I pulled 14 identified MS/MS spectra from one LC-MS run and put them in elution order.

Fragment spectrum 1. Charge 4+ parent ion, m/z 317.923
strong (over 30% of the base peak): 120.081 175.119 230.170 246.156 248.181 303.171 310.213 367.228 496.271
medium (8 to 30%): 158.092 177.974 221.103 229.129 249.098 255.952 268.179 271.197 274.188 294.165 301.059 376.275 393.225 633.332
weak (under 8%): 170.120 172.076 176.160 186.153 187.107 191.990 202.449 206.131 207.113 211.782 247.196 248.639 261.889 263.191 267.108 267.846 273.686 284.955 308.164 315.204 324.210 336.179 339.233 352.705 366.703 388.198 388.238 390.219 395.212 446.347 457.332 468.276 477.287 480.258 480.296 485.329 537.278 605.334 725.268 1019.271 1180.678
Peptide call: (tmt)-HEHVGSFAR (high)
Backbone bonds with an ion: 8 of 8
Fragment annotation:
ion	m/z
y1+	175.119
y2+	246.156
y3+	393.225
y4+	480.258
y5+	537.278
b1+	367.228
b2+	496.271
b2++	248.639
b3+	633.332
b3+++	211.782
b4++	366.703
b5++	395.212
y1-NH3+	158.092
y2-NH3+	229.129
b3-H2O++	308.164
a1+	339.233
a2+	468.276
a3+	605.334
EH-H2O internal	249.098
EH internal	267.108
imm F	120.081
tag ion	230.170

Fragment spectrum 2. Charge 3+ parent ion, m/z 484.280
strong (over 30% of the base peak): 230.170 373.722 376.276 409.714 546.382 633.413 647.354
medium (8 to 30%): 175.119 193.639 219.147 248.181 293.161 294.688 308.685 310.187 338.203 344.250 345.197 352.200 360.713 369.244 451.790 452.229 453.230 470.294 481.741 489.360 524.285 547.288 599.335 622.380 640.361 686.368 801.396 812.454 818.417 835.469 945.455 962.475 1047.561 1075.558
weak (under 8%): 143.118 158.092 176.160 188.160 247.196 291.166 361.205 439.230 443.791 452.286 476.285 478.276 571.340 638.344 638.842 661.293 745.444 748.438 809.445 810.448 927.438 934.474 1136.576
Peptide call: (tmt)-RTESDSGLK(tmt) (high)
Backbone bonds with an ion: 7 of 8
Fragment annotation:
ion	m/z
y1+	376.276
y2+	489.360
y3+	546.382
y4+	633.413
y5+	748.438
y6+	835.469
b1++	193.639
b3++	308.685
b4++	352.200
b5+	818.417
b5++	409.714
b6++	453.230
b7+	962.475
b7++	481.741
b8+	1075.558
y8-H2O+	1047.561
y8-H2O++	524.285
b2-NH3+	470.294
b3-NH3+	599.335
b4-NH3+	686.368
b5-NH3+	801.396
b7-NH3+	945.455
a7+	934.474
precursor-H2O+++	478.276
tag ion	230.170

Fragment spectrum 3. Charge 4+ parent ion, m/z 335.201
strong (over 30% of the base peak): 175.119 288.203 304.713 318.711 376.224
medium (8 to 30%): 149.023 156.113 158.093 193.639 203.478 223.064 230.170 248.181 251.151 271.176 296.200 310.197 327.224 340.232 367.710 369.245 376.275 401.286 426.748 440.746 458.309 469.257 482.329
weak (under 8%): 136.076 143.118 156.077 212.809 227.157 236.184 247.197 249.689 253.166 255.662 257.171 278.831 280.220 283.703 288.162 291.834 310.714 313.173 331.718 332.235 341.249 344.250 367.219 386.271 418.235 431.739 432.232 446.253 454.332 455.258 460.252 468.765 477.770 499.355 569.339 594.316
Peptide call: (tmt)-RLHDEGIIR (high)
Backbone bonds with an ion: 8 of 8
Fragment annotation:
ion	m/z
y1+	175.119
y2+	288.203
y3+	401.286
y4+	458.309
b1+	386.271
b1++	193.639
b2+	499.355
b3++	318.711
b3+++	212.809
b4++	376.224
b4+++	251.151
b5++	440.746
b6++	469.257
b6+++	313.173
y1-NH3+	158.093
y2-NH3+	271.176
y5-H2O+	569.339
b2-NH3+	482.329
b3-NH3++	310.197
b4-H2O++	367.219
b4-NH3++	367.710
b5-H2O++	431.739
b5-NH3++	432.232
b6-H2O++	460.252
tag ion	230.170

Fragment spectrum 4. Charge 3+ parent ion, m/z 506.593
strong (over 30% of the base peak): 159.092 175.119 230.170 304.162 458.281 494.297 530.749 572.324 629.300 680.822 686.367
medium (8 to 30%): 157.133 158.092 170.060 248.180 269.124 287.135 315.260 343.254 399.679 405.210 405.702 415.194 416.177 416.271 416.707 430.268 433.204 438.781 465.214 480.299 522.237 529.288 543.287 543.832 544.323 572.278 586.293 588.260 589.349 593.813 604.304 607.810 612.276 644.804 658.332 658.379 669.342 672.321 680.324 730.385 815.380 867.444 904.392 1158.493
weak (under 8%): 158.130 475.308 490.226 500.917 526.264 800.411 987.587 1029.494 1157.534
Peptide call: (tmt)-LDNNWGREER (high)
Backbone bonds with an ion: 7 of 9
Fragment annotation:
ion	m/z
y1+	175.119
y2+	304.162
y3+	433.204
y6++	416.707
y8++	530.749
y9++	588.260
b1+	343.254
b2+	458.281
b3+	572.324
b4+	686.367
b7++	543.287
b8++	607.810
y1-NH3+	158.092
y2-NH3+	287.135
y3-H2O+	415.194
y3-NH3+	416.177
y4-NH3+	572.278
y5-NH3+	629.300
y6-NH3+	815.380
y7-NH3++	465.214
y8-NH3++	522.237
y9-NH3+	1158.493
b4-NH3+	669.342
a1+	315.260
precursor-NH3+++	500.917
imm W	159.092
tag ion	230.170

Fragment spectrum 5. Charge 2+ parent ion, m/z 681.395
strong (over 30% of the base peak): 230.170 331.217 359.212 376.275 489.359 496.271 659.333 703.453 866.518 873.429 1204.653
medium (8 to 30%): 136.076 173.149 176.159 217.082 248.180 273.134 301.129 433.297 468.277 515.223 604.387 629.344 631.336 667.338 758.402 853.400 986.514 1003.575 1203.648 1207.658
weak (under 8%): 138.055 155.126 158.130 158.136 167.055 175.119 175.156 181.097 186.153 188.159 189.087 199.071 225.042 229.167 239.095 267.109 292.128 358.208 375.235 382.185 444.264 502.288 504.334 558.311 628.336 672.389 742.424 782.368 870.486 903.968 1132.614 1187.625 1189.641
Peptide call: (tmt)-EHYVDLK(tmt) (high)
Backbone bonds with an ion: 6 of 6
Fragment annotation:
ion	m/z
y1+	376.275
y2+	489.359
y3+	604.387
y4+	703.453
y5+	866.518
y6+	1003.575
y6++	502.288
b1+	359.212
b2+	496.271
b3+	659.333
b4+	758.402
b5+	873.429
b6+	986.514
a1+	331.217
a2+	468.277
a3+	631.336
precursor-H2O++	672.389
HY-CO internal	273.134
HY internal	301.129
HYVD internal	515.223
imm Y	136.076
tag ion	230.170

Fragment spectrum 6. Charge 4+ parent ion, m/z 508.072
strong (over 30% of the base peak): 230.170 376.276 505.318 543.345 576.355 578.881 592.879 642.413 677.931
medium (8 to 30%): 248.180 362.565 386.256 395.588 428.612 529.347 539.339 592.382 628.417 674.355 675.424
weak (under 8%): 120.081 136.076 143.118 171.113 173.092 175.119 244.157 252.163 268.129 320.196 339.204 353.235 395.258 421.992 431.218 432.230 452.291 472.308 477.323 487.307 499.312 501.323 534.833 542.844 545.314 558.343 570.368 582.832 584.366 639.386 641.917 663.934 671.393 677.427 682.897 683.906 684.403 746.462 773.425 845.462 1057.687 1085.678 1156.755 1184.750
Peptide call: (tmt)-RK(tmt)AEAAVVAVAEK(tmt) (high)
Backbone bonds with an ion: 8 of 12
Fragment annotation:
ion	m/z
y1+	376.276
y2+	505.318
y3+	576.355
y4+	675.424
y5+	746.462
b4++	472.308
b6+	1085.678
b6++	543.345
b6+++	362.565
b7+	1184.750
b7++	592.879
b7+++	395.588
b8++	642.413
b8+++	428.612
b9++	677.931
b9+++	452.291
y2-H2O+	487.307
y2-H2O++	244.157
y3-H2O+	558.343
b5-NH3++	499.312
b6-NH3++	534.833
b7-NH3++	584.366
a6+	1057.687
a7+	1156.755
AV-CO internal	143.118
AV internal	171.113
tag ion	230.170

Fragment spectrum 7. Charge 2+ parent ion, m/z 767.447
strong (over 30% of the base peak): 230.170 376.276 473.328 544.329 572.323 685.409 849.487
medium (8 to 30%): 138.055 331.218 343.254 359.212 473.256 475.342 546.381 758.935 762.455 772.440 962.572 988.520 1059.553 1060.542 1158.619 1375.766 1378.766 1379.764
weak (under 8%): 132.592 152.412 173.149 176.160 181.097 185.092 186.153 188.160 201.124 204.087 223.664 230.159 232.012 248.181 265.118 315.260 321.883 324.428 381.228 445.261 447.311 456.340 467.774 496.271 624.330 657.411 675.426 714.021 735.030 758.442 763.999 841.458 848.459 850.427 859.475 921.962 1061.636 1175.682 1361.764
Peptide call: (tmt)-ENVLSSEAVK(tmt) (high)
Backbone bonds with an ion: 9 of 9
Fragment annotation:
ion	m/z
y1+	376.276
y2+	475.342
y3+	546.381
y4+	675.426
y5+	762.455
y6+	849.487
y7+	962.572
y8+	1061.636
y9+	1175.682
b1+	359.212
b2+	473.256
b3+	572.323
b4+	685.409
b5+	772.440
b6+	859.475
b7+	988.520
b8+	1059.553
b9+	1158.619
y4-H2O+	657.411
b6-H2O+	841.458
a1+	331.218
a2+	445.261
a3+	544.329
precursor-H2O++	758.442
precursor-NH3++	758.935
LS internal	201.124
tag ion	230.170

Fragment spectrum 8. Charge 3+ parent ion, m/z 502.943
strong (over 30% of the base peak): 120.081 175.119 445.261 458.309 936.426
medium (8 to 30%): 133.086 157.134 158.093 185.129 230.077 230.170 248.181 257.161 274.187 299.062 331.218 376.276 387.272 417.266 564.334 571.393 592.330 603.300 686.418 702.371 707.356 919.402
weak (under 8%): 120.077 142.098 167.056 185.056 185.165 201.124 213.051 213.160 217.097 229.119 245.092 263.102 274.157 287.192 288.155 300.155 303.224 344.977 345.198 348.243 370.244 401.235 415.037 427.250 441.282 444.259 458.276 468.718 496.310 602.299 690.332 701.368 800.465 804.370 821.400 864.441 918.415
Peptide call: (tmt)-TNFDNDIALVR (high)
Backbone bonds with an ion: 10 of 10
Fragment annotation:
ion	m/z
y1+	175.119
y2+	274.187
y3+	387.272
y4+	458.309
y5+	571.393
y6+	686.418
y7+	800.465
b1+	331.218
b2+	445.261
b3+	592.330
b4+	707.356
b5+	821.400
b6+	936.426
y1-NH3+	158.093
y2-NH3+	257.161
y3-NH3+	370.244
y4-NH3+	441.282
b2-H2O+	427.250
b4-NH3+	690.332
b5-NH3+	804.370
b6-H2O+	918.415
b6-NH3+	919.402
a1+	303.224
a2+	417.266
a3+	564.334
IA-CO internal	157.134
IA internal	185.129
LV-CO internal	185.165
DI-CO internal	201.124
LV internal	213.160
DI internal	229.119
DN internal	230.077
FD internal	263.102
DIA internal	300.155
imm F	120.081
tag ion	230.170

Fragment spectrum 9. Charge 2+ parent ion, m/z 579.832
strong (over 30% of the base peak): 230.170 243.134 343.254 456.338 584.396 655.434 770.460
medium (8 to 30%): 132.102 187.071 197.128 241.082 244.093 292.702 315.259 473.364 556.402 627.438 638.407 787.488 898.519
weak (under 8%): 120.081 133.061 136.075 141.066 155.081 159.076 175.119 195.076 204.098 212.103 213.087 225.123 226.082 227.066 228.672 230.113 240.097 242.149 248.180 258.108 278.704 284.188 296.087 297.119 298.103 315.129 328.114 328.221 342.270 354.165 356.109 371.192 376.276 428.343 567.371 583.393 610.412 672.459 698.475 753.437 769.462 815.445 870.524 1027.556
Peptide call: (tmt)-ILQADQEL (high)
Backbone bonds with an ion: 7 of 7
Fragment annotation:
ion	m/z
y1+	132.102
b1+	343.254
b2+	456.338
b3+	584.396
b4+	655.434
b5+	770.460
b6+	898.519
b7+	1027.556
y2-H2O+	243.134
y3-H2O+	371.192
b3-NH3+	567.371
b4-NH3+	638.407
b5-NH3+	753.437
a1+	315.259
a2+	428.343
a3+	556.402
a4+	627.438
a6+	870.524
AD-CO internal	159.076
AD internal	187.071
QE-CO internal	230.113
QE-H2O internal	240.097
LQ internal	242.149
DQ internal	244.093
QE internal	258.108
QAD internal	315.129
tag ion	230.170

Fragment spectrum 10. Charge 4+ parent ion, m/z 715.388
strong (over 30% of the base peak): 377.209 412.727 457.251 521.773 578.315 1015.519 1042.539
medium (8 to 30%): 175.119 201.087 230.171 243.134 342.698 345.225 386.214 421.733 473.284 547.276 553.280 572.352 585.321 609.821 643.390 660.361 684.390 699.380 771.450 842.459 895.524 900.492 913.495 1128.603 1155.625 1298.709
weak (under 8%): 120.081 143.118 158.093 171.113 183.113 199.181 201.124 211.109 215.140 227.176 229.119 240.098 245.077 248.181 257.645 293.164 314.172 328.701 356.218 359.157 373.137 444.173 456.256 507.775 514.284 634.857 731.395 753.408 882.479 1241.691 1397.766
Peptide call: (tmt)-SM(ox)GGAVSAAELLEVGILDEQAVQGLR (fairly high)
Backbone bonds with an ion: 13 of 25
Fragment annotation:
ion	m/z
y1+	175.119
y3+	345.225
y4+	473.284
y5+	572.352
y6+	643.390
y7+	771.450
y8+	900.492
y9+	1015.519
y10+	1128.603
y11+	1241.691
y12+	1298.709
y13+	1397.766
y23++++	585.321
y1-NH3+	158.093
y4-NH3+	456.256
y8-H2O+	882.479
b4-CH4SO+	514.284
b6-CH4SO+	684.390
b8-CH4SO+	842.459
b9-CH4SO+	913.495
b10-CH4SO+	1042.539
b11-CH4SO+	1155.625
AEL internal	314.172
ELL internal	356.218
SAAE internal	359.157
DEQ internal	373.137
DEQA internal	444.173
tag ion	230.171

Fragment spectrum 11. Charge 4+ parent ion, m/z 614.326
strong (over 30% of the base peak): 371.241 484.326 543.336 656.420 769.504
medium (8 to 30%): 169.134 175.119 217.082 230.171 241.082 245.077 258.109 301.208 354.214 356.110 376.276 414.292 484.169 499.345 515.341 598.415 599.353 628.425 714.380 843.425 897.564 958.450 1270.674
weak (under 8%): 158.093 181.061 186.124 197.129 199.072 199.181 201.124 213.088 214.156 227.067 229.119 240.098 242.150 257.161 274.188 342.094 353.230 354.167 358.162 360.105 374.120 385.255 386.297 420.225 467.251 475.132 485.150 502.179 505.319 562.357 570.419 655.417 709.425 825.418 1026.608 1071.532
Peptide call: (tmt)-ALEILQEEDLIDEDDIPVR (high)
Backbone bonds with an ion: 17 of 18
Fragment annotation:
ion	m/z
y1+	175.119
y2+	274.188
y3+	371.241
y3++	186.124
y4+	484.326
y5+	599.353
y6+	714.380
y7+	843.425
y8+	958.450
y9+	1071.532
b1+	301.208
b2+	414.292
b3+	543.336
b4+	656.420
b5+	769.504
b6+	897.564
b7+	1026.608
b9+	1270.674
y1-NH3+	158.093
y2-NH3+	257.161
y3-H2O+	353.230
y3-NH3+	354.214
y7-H2O+	825.418
a2+	386.297
a3+	515.341
a4+	628.425
PV-CO internal	169.134
PV internal	197.129
DL-CO internal	201.124
LQ-CO internal	214.156
ED-CO internal	217.082
ED-H2O internal	227.067
DL internal	229.119
QE-H2O internal	240.098
LQ internal	242.150
ED internal	245.077
QE internal	258.109
DED-H2O internal	342.094
EED-H2O internal	356.110
EDL internal	358.162
DED internal	360.105
EED internal	374.120
DEDD internal	475.132
QEED internal	502.179
tag ion	230.171

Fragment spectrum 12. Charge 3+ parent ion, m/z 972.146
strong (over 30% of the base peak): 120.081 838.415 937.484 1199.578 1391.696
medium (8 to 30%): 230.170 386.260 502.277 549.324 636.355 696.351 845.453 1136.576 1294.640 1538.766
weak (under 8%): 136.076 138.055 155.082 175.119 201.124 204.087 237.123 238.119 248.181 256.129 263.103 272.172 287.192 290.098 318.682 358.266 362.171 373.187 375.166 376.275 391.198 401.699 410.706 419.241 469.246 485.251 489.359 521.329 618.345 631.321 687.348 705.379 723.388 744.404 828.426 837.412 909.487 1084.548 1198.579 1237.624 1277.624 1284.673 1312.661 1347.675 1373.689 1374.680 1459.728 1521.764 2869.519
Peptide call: (tmt)-GVYSSDVFDIFPGTYQTLEM(ox)FPR (high)
Backbone bonds with an ion: 14 of 22
Fragment annotation:
ion	m/z
y1+	175.119
y2+	272.172
y3+	419.241
b1+	287.192
b2+	386.260
b3+	549.324
b4+	636.355
b5+	723.388
b6+	838.415
b7+	937.484
b8+	1084.548
b9+	1199.578
b10+	1312.661
b11+	1459.728
y4-CH4SO+	502.277
y5-CH4SO+	631.321
y6-CH4SO+	744.404
y7-CH4SO+	845.453
y9-CH4SO+	1136.576
y10-CH4SO+	1237.624
y12-CH4SO+	1391.696
b4-H2O+	618.345
b5-H2O+	705.379
b10-H2O+	1294.640
b12-H2O+	1538.766
a2+	358.266
a3+	521.329
a7+	909.487
a10+	1284.673
PG internal	155.082
PGT-H2O internal	238.119
PGT internal	256.129
FD internal	263.103
SSD internal	290.098
DVF internal	362.171
imm F	120.081
imm Y	136.076
tag ion	230.170

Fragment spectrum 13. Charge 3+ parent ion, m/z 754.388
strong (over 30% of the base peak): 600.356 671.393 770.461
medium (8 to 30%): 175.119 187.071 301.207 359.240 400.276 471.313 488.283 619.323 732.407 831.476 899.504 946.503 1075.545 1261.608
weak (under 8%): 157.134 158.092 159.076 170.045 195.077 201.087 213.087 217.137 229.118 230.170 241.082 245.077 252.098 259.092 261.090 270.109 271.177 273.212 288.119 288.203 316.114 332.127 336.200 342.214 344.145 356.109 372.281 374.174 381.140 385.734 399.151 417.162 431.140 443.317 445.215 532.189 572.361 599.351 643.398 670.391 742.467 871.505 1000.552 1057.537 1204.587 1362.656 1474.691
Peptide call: (tmt)-AVAEAVETGEEDVIMEALR (high)
Backbone bonds with an ion: 18 of 18
Fragment annotation:
ion	m/z
y1+	175.119
y2+	288.203
y3+	359.240
y4+	488.283
y5+	619.323
y6+	732.407
y7+	831.476
y8+	946.503
y9+	1075.545
y10+	1204.587
y11+	1261.608
y12+	1362.656
b1+	301.207
b2+	400.276
b3+	471.313
b4+	600.356
b5+	671.393
b6+	770.461
b7+	899.504
b8+	1000.552
y1-NH3+	158.092
y2-NH3+	271.177
y3-NH3+	342.214
y9-H2O+	1057.537
a1+	273.212
a2+	372.281
a3+	443.317
a4+	572.361
a5+	643.398
a6+	742.467
a7+	871.505
TG internal	159.076
GE internal	187.071
AE internal	201.087
VE internal	229.118
EE-H2O internal	241.082
ED internal	245.077
EE internal	259.092
ME internal	261.090
ETG-H2O internal	270.109
ETG internal	288.119
GEE internal	316.114
MEA internal	332.127
EDV internal	344.145
IME internal	374.174
ETGE internal	417.162
GEED internal	431.140
IMEA internal	445.215
tag ion	230.170

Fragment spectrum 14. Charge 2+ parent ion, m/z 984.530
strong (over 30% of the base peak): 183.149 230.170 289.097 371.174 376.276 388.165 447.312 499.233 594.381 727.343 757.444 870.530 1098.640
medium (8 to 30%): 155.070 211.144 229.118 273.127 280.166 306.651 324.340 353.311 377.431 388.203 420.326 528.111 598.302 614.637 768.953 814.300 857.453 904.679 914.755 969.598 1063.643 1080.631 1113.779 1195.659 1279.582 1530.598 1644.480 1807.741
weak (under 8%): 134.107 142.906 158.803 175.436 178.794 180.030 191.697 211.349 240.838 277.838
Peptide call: (ac)-MVPLC(cam)QVEVLYFAK(tmt) (high)
Backbone bonds with an ion: 8 of 13
Fragment annotation:
ion	m/z
y1+	376.276
y2+	447.312
y3+	594.381
y4+	757.444
y5+	870.530
y6+	969.598
y7+	1098.640
b2+	273.127
y7-H2O+	1080.631
PL-CO internal	183.149
PL internal	211.144
VE internal	229.118
C(cam)Q internal	289.097
PLC(cam) internal	371.174
C(cam)QV internal	388.165
PLC(cam)Q internal	499.233
PLC(cam)QV internal	598.302
PLC(cam)QVE internal	727.343
tag ion	230.170

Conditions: Sampled organism(s): Homo sapiens. Sample details: material: lung tissue; clinical group: never-smoker lung adenocarcinoma without EGFR or ALK alteration; extract: tryptic peptides, high-pH reversed-phase fraction, global proteome; fraction: 9. The proteins underwent trypsin digestion. The peptide ions were fragmented by HCD; the mass spectrometer was Q Exactive.